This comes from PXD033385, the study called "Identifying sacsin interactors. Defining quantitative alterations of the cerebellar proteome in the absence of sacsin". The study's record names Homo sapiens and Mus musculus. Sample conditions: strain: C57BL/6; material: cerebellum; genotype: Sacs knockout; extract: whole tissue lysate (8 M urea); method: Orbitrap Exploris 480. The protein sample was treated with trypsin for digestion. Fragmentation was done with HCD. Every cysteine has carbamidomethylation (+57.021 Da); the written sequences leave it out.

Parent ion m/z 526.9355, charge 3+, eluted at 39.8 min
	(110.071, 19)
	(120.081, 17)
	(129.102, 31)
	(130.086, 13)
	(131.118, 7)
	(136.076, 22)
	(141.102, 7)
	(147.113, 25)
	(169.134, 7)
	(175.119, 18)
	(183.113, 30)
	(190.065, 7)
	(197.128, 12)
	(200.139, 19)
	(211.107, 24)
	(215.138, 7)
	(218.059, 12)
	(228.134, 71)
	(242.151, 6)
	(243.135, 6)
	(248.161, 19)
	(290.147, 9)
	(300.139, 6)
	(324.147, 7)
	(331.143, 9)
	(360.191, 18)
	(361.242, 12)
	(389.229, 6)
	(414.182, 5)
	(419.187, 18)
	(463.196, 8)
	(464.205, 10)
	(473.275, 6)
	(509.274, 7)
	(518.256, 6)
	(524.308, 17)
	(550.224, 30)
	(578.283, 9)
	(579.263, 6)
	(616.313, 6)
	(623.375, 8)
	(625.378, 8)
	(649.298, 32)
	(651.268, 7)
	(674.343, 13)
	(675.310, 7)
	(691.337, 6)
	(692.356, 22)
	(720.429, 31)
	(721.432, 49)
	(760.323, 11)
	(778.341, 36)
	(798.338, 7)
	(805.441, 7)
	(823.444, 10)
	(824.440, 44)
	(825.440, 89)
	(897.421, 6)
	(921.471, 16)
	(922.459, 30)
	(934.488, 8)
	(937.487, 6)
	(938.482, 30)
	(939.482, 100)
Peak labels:
* 147.11 = y1 +K
* 651.27 = b5
* 798.34 = b6 +F
* 897.42 = b7 +V
* 129.10 = y1-H2O
* 130.09 = y1-NH3
* 110.07 = immonium H
* 120.08 = immonium F
* 136.08 = immonium Y
Top hit: ERYSDFVVHEIGK
Est. probability: 65%
Other contenders: none